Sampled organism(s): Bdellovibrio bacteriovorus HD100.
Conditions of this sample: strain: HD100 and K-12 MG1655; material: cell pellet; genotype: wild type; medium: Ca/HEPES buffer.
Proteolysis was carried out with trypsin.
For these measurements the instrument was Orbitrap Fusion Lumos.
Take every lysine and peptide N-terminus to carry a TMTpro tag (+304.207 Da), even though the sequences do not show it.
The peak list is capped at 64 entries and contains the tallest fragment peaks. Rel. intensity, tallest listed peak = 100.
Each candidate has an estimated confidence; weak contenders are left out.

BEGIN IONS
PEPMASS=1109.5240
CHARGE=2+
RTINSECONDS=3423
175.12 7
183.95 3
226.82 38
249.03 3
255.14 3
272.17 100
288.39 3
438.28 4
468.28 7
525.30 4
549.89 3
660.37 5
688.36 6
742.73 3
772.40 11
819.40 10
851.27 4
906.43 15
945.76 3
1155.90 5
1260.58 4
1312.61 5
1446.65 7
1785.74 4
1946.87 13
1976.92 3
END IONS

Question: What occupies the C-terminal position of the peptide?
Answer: Residue: arginine (R).

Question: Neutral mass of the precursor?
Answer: 2217.033 Da, from (m/z − 1.00728) × 2.

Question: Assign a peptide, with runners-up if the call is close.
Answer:
1. YGYMSPEQADGQSIDPR [almost certain, 99%]

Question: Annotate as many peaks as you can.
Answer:
175.12: y1
255.14: y2-NH3
272.17: y2
468.28: b1
525.30: b2
660.37: a3
688.36: b3
772.40: y7
819.40: b4
906.43: b5
1260.58: b8
1312.61: y12
1446.65: b10
1946.87: b15

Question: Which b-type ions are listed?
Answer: b1, b2, b3, b4, b5, b8, b10 and b15.

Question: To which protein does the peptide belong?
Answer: Pkn protein (pkn, Q6MIK7), residues 190 to 206.

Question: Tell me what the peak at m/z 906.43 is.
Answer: The peak at m/z 906.43 belongs to b5, i.e. the first 5 residues (YGYMS), charge 1+.